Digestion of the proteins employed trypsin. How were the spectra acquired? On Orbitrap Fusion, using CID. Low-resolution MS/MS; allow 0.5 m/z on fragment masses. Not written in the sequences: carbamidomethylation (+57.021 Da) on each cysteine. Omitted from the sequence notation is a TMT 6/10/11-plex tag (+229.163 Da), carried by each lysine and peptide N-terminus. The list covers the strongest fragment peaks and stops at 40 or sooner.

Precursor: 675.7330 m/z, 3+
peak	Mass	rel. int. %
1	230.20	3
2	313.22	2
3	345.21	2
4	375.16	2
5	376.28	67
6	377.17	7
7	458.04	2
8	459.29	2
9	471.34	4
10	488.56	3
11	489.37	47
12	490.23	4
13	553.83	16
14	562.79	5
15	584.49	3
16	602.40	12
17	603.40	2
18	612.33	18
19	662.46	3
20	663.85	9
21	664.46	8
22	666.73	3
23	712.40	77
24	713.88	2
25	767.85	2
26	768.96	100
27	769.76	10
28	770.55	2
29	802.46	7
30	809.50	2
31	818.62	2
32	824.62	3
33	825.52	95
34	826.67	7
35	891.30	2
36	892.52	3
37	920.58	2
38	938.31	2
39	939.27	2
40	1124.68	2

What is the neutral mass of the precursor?
Using (m/z − 1.00728) × 3, the mass is 2024.177 Da.

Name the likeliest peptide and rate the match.
YPLYATWVEALLK, probability 99%

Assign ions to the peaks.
{"376.28": "y1", "377.17": "y1 iso1", "471.34": "y2-H2O", "489.37": "y2", "553.83": "b7-H2O^2+", "562.79": "b7^2+", "584.49": "y3-H2O", "602.40": "y3", "612.33": "b8^2+", "712.40": "b10^2+ or y10^2+", "802.46": "y5", "809.50": "a5", "825.52": "b12^2+", "920.58": "b6-H2O", "1124.68": "b7"}

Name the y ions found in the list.
y1, y2, y3 and y5.

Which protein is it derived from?
Ectonucleoside triphosphate diphosphohydrolase 3 (PAPYR_10223, A0ABQ8U6D5), residues 368 to 380.

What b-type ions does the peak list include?
b7, b8 and b12.